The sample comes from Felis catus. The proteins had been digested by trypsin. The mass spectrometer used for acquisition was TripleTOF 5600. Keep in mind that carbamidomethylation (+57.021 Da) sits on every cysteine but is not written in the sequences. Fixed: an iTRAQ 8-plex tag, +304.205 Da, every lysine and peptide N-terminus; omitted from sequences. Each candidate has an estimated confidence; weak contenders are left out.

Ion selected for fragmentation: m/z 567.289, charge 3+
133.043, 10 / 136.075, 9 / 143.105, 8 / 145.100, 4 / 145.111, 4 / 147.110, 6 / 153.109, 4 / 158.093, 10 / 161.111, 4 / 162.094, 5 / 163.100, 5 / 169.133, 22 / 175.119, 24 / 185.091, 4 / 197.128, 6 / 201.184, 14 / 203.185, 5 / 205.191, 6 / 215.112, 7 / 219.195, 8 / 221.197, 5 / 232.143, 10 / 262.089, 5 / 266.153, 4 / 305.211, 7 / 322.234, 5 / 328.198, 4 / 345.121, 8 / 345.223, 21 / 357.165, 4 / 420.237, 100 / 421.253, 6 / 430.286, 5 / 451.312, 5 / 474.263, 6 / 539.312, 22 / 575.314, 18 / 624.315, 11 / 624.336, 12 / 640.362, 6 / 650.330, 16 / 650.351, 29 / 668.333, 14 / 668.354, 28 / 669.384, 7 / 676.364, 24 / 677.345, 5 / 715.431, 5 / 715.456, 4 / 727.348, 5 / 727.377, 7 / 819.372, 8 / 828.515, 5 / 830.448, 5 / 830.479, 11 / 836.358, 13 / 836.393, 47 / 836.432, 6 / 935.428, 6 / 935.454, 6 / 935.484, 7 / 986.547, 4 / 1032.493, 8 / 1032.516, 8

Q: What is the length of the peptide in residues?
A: 12 residues.

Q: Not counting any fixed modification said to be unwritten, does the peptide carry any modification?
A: No, nothing to report.

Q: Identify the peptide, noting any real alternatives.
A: DFTPVCTTELGR
Assignment confidence: 99%
Alternatives: none

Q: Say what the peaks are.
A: y1 = 175.119 | y2 = 232.143 | y3 = 345.223 | y4 = 474.263 | y5 = 575.314 | y6 = 676.364 | y7 = 836.393 | y8 = 935.454 | y9 = 1032.516 | b1 = 420.237 | b3 = 668.354 | y1-NH3 = 158.093 | y2-NH3 = 215.112 | y3-NH3 = 328.198 | y7-NH3 = 819.372 | b3-H2O = 650.351 | a2 = 539.312 | a3 = 640.362 | int. PV-CO = 169.133 | int. PV = 197.128 | immonium C(cam) = 133.043 | whole tag = 305.211

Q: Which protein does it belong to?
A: Peroxiredoxin-6 (PRDX6, A0ABI7WE97), residues 64 to 75.

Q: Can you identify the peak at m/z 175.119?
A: Identity of m/z 175.119: y1 - the last residue (R), charge 1+.

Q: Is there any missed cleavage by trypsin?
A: Zero.

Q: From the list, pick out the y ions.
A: y1, y2, y3, y4, y5, y6, y7, y8 and y9.